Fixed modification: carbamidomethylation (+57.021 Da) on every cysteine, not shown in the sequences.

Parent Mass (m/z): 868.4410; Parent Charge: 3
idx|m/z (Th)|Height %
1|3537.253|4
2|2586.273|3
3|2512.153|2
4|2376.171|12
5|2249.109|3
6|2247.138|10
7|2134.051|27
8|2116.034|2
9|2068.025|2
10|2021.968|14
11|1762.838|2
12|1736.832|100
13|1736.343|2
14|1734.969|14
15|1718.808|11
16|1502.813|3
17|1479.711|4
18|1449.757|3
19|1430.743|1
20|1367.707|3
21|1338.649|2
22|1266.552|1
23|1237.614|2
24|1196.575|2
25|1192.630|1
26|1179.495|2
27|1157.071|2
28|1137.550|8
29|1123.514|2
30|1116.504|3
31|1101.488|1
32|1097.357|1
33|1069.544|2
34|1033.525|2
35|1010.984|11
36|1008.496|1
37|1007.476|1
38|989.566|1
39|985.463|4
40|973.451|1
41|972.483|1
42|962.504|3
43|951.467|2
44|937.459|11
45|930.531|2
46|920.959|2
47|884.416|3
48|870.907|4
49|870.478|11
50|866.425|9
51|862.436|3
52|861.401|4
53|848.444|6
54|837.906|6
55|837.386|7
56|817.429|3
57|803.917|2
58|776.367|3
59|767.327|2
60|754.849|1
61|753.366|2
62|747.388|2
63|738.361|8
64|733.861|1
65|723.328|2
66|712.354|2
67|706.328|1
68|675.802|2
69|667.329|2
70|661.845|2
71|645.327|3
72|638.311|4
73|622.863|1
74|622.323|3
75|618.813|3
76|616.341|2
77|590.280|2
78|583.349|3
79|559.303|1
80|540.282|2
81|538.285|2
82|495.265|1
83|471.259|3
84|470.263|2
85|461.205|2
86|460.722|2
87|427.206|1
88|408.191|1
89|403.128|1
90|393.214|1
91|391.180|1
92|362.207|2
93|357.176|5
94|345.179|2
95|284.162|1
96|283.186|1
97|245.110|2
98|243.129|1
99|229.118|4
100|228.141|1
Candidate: GAVEIIFK[+72.0211]GHQDVEAAQAEYVEK
Conf.: good, 90%
Modifications: lactylation on K8
Error: +3.7 ppm
Explained intensity: 32%
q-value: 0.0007
Protein: Propionyl-CoA carboxylase beta chain, mitochondrial (Pccb, Q99MN9)
Location: 469-491
Organism: Mus musculus
Neutral mass: 2602.301 Da
Assignments: b4 357.176 | y8-NH3^2+ 460.722 | b5 470.263 | y4 538.285 | b6 583.349 | y11^2+ 618.813 | y5 667.329 | y6 738.361 | y15^2+ 837.386 | precursor-H2O^3+ 862.436 | y7 866.425 | b8 930.531 | y8 937.459 | y9 1008.496 | y17^2+ 1010.984 | b19^2+ 1033.525 | y10 1137.550 | b12 1367.707 | b13-NH3 1449.757 | y13 1479.711 | y18-H2O 2116.034 | y18 2134.051 | y19 2247.138 | y20 2376.171

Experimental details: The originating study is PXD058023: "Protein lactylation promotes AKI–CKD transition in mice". Source species: Mus musculus. Peptides were produced with trypsin as the protease. Recorded on timsTOF Pro. Peaks come from MaxQuant's processed lists, in which most multiply charged fragments are given as 1+.